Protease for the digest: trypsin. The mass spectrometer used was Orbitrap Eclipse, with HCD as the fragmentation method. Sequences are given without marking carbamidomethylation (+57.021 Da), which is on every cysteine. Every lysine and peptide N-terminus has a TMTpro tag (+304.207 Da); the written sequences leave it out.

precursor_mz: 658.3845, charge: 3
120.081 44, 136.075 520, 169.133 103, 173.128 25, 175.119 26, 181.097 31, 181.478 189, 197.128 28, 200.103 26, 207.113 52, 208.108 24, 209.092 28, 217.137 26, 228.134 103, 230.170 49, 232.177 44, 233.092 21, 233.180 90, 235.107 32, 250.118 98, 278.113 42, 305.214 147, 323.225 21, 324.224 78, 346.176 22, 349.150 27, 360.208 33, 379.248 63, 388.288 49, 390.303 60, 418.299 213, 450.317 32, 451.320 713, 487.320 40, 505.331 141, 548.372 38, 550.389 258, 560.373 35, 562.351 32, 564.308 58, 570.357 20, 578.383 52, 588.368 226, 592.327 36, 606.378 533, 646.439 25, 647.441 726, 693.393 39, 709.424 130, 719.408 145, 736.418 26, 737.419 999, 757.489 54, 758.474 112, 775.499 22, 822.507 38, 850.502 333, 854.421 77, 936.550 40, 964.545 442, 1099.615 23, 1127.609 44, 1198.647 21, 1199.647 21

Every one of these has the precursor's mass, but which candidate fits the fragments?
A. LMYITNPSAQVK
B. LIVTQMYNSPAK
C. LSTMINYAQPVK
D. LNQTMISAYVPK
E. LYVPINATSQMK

The answer is C.

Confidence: 99%
Peak identities:
- b4, 737.419
- y3, 647.441
- y1, 451.320
- b3, 606.378
- imm. Y, 136.075
- b6, 964.545
- b5, 850.502
- y2, 550.389
- b3-18, 588.368
- b1, 418.299
- intact tag, 305.214
- b4-18, 719.408
- b2, 505.331
- a4, 709.424
- y4-17, 758.474
- int(IN), 228.134
- int(PV-28), 169.133
- int(NY-28), 250.118
- y3^2+, 324.224
- a1, 390.303
- y4-18, 757.489
- int(YA-28), 207.113
- a3, 578.383
- b7, 1127.609
- int(NY), 278.113
- a6, 936.550
- b2-18, 487.320
- a5, 822.507
- int(YA), 235.107
- int(PV), 197.128
- int(NYA), 349.150
- int(AQ), 200.103
- a7, 1099.615
- y4, 775.499
- b8 13C, 1199.647
- b8, 1198.647